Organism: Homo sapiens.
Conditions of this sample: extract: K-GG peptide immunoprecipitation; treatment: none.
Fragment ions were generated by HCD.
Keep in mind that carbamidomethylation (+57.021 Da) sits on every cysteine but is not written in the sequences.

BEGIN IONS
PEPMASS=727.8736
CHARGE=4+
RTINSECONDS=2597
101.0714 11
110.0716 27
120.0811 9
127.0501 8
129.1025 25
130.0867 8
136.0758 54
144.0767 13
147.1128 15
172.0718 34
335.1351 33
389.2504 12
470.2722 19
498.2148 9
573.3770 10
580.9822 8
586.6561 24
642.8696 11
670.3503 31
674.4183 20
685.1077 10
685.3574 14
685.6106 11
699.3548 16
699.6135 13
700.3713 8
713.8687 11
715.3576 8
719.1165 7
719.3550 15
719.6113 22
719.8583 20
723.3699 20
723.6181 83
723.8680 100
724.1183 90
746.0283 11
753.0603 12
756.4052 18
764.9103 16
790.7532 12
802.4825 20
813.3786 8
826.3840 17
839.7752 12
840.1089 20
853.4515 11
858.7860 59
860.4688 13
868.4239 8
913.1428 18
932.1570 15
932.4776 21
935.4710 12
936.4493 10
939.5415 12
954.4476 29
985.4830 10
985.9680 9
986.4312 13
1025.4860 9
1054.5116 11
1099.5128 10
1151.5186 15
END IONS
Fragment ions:
389.2504,y3
573.3770,y5
674.4183,y6
802.4825,y7
939.5415,y8
470.2722,y8 2+
642.8696,y11 2+
764.9103,y13 2+
586.6561,y15 3+
753.0603,y19 3+
790.7532,y20 3+
839.7752,y21 3+
858.7860,y22 3+
913.1428,y23 3+
685.1077,y23 4+
932.1570,y24 3+
172.0718,b2
335.1351,b3
1151.5186,b10
985.4830,b17 2+
756.4052,y13-NH3 2+
144.0767,a2
723.3699,parent-H2O 4+
723.6181,parent-NH3 4+
101.0714,imm Q
110.0716,imm H
120.0811,imm F
136.0758,imm Y
685.3574,y23 4+ 13C
685.6106,y23 4+ 13C2
723.8680,parent-NH3 4+ 13C
724.1183,parent-NH3 4+ 13C2
840.1089,y21 3+ 13C
Proposed sequence: NGYGFINRNDTKEDVFVHQTAIKKN, probability 0.99
Mods: none
Calculated monoisotopic mass: 2907.4628 Da
Precursor mass error: +0.9 ppm
Observed mass: 2907.465 Da
Order not fixed by the main ion series: N7-D10, T11-K12, E13-D14, V15-V17, A21-I22, K23-N25